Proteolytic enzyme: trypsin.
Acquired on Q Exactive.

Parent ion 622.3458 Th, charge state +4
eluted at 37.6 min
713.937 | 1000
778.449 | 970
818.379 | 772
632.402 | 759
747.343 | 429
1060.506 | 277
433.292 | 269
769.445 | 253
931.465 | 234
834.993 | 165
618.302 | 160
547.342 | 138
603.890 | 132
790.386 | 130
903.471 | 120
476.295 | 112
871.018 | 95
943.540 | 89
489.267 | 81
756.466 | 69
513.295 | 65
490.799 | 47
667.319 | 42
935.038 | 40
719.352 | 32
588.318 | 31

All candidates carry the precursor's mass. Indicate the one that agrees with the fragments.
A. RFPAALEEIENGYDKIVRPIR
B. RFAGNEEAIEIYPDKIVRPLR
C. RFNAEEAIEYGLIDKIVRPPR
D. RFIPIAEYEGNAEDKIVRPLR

Choice C, RFNAEEAIEYGLIDKIVRPPR. Matched b and y ions by option: 0 for A, 1 for B, 15 for C and 0 for D.

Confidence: 99%
Fragment matches: 433.29 y7++ | 476.30 y12+++ | 490.80 y8++ | 547.34 y9++ | 603.89 y10++ | 618.30 b5+ | 632.40 y11++ | 713.94 y12++ | 719.35 a6+ | 747.34 b6+ | 769.45 y13-H2O++ | 778.45 y13++ | 790.39 a7+ | 818.38 b7+ | 834.99 y14++ | 903.47 a8+ | 931.47 b8+ | 935.04 y16++ | 1060.51 b9+